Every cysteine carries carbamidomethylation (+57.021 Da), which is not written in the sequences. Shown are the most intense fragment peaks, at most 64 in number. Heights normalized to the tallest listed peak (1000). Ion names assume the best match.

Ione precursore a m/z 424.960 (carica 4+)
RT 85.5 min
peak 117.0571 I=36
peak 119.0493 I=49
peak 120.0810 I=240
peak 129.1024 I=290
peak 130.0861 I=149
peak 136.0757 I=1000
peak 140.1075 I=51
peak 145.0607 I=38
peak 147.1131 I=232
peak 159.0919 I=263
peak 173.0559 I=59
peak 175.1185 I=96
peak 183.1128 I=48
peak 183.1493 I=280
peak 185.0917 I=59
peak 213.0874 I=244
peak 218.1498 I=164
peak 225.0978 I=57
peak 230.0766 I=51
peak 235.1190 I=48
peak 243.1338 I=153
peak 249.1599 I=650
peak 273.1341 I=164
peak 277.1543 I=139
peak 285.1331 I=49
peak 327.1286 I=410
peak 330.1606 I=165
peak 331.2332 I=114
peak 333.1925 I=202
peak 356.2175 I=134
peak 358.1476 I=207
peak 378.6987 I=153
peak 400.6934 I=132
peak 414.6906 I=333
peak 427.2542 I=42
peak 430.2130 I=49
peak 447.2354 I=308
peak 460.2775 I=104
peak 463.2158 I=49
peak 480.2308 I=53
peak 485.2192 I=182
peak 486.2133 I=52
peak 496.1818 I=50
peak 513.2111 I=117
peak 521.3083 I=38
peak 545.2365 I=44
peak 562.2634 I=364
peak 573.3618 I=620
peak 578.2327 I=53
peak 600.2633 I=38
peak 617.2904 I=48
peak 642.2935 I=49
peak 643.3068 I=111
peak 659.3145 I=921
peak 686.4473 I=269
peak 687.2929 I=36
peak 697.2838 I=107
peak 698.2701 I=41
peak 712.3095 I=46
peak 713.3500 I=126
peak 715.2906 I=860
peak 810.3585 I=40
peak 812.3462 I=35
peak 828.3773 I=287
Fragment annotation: 147.1131 y1 +K, 333.1925 y2 +W, 447.2354 y3 +N, 562.2634 y4 +D, 659.3145 y5 +P, 330.1606 y5^2, 173.0559 b2 +N[Deamidated]G, 230.0766 b3 +G, 327.1286 b4 +P, 578.2327 b6 +NH, 715.2906 b7 +H, 358.1476 b7^2, 828.3773 b8 +L, 414.6906 b8^2, 463.2158 b9^2 +P, 129.1024 y1-H2O, 130.0861 y1-NH3, 430.2130 y3-NH3, 545.2365 y4-NH3, 642.2935 y5-NH3, 697.2838 b7-H2O, 698.2701 b7-NH3, 810.3585 b8-H2O, 617.2904 b12-NH3^2, 145.0607 a2, 687.2929 a7, 185.0917 int(PD-CO), 213.0874 int(PD), 513.2111 int(PDNW), 159.0919 immonium W
Best hit: N[Deamidated]GGPNHHLPLPDNWK, 98%
Mods: deamidation on N1 | Theoretical neutral mass: 1695.8118 Da | Intensity explained: 52% | Bonds covered: 12 of 14 | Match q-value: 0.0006 | Observed mass: 1695.811 Da | Residues the ladder does not order: N1-G2, N5-H6

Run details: The protease here was trypsin. MS/MS acquired on Q Exactive Plus.